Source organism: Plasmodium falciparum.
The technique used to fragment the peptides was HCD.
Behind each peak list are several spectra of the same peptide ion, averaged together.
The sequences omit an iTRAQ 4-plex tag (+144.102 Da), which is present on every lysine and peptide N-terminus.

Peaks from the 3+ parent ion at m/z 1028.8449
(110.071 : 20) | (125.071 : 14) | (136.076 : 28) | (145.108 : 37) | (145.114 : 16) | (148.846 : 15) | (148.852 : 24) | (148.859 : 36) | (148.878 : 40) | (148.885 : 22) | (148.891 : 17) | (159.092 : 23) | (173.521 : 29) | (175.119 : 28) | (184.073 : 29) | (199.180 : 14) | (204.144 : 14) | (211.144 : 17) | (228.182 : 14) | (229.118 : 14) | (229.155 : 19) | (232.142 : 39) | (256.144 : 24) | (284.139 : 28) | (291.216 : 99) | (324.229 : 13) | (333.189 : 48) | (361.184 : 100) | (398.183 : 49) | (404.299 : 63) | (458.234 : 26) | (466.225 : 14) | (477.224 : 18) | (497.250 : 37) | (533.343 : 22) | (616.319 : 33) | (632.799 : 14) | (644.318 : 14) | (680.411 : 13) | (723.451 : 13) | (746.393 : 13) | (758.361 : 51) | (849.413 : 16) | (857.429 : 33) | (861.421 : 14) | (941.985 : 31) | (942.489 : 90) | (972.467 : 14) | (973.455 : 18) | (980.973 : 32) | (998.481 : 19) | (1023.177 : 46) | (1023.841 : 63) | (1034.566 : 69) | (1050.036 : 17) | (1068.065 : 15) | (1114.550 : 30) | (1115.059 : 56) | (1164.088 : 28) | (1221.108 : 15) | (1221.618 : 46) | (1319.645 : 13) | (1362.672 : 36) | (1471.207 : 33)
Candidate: SEPWNVMVDMFLWRDPEQFELK (0.99)
Molecular formula: C137[13C]6H210N32[15N]2O38S2; Calculated mass: 3083.5129 Da; Matched intensity: 56%; Backbone bonds with an ion: 13 of 21; Organism: Plasmodium falciparum
Fragment annotation:
ion	m/z
intact tag	145.108
imm W	159.092
a1	204.144
b1	232.142
internal PW-CO	256.144
internal PW	284.139
y1	291.216
a2	333.189
b2	361.184
internal PWN	398.183
y2	404.299
b3	458.234
internal PWNV	497.250
y3	533.343
a4	616.319
b4	644.318
y4	680.411
y10++	746.393
b5	758.361
b6	857.429
y13++	941.985
precursor-NH3+++	1023.177
y7	1034.566
y16++	1114.550
y16++ 13C	1115.059
y17++	1164.088
y18++	1221.108
y20++	1362.672